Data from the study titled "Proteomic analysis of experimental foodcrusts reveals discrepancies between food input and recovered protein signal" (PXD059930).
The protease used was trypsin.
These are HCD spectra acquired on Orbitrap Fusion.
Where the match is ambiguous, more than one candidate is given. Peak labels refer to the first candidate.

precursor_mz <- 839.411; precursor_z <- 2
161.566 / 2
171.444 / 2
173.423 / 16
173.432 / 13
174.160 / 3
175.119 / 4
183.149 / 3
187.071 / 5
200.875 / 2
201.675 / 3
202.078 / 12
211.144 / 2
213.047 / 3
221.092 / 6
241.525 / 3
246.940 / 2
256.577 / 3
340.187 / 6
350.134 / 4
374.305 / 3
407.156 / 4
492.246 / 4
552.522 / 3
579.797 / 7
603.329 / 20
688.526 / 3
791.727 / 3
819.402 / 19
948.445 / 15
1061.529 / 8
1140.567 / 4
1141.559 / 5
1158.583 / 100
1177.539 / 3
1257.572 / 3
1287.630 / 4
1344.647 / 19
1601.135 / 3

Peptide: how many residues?
It contains 15 residues.

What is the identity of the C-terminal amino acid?
Residue: arginine (R).

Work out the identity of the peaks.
[(175.119, "y1 +R"), (603.329, "y5"), (819.402, "y7 +SE"), (948.445, "y8 +E"), (1061.529, "y9 +L"), (1158.583, "y10 +P"), (579.797, "y10^2"), (1287.630, "y11 +E"), (1344.647, "y12 +G"), (221.092, "b2 +YG"), (1140.567, "y10-H2O"), (1141.559, "y10-NH3"), (183.149, "PL-CO internal"), (187.071, "GE internal"), (211.144, "PL internal"), (340.187, "EPL internal")]

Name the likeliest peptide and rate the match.
YGIGEPLESEPMISR
Confidence: 99%
Alternative assignments: none found

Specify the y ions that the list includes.
y1, y5, y7, y8, y9, y10, y11 and y12.